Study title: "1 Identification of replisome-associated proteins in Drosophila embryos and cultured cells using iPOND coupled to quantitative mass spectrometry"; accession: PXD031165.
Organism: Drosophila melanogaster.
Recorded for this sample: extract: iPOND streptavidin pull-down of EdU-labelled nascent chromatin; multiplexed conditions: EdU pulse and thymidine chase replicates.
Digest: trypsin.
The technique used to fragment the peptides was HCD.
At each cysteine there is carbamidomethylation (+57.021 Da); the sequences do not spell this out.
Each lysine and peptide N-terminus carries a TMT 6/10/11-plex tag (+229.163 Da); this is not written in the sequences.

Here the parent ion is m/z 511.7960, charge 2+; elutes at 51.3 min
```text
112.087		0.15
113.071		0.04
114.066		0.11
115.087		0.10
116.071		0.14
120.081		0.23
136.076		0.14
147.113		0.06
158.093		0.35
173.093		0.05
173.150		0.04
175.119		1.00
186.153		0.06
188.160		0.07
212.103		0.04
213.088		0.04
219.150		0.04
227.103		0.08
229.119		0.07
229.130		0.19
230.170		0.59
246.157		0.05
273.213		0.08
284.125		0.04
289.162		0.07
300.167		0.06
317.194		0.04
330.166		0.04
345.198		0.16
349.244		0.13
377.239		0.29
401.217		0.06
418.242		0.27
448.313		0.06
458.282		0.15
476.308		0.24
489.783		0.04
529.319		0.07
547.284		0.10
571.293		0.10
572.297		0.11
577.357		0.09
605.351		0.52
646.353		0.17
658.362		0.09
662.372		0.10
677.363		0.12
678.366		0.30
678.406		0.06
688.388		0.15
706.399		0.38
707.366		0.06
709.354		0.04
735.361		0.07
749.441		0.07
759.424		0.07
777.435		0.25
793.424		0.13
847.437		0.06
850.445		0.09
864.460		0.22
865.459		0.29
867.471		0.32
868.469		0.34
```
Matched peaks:
175.119  y1
246.157  y2
317.194  y3
418.242  y4
547.284  y5
646.353  y6
377.239  b1
476.308  b2
605.351  b3
706.399  b4
777.435  b5
158.093  y1-NH3
229.130  y2-NH3
300.167  y3-NH3
401.217  y4-NH3
688.388  b4-H2O
759.424  b5-H2O
349.244  a1
448.313  a2
577.357  a3
678.406  a4
749.441  a5
173.093  internal TA
229.119  internal VE
330.166  internal VET
112.087  imm R-NH3
120.081  imm F
230.170  intact tag
Hits:
* FVETAAR (99%)
Formula: C43[13C]4H76N11[15N]O13
Precursor error: +1.5 ppm
Bond coverage: 6 of 6
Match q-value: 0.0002
Source protein: N-alpha-acetyltransferase 40 (Naa40, Q9VAI4)
Residues: 15-21
Organism: Drosophila melanogaster
Neutral mass: 1021.577 Da
Residues whose order the peaks leave open: none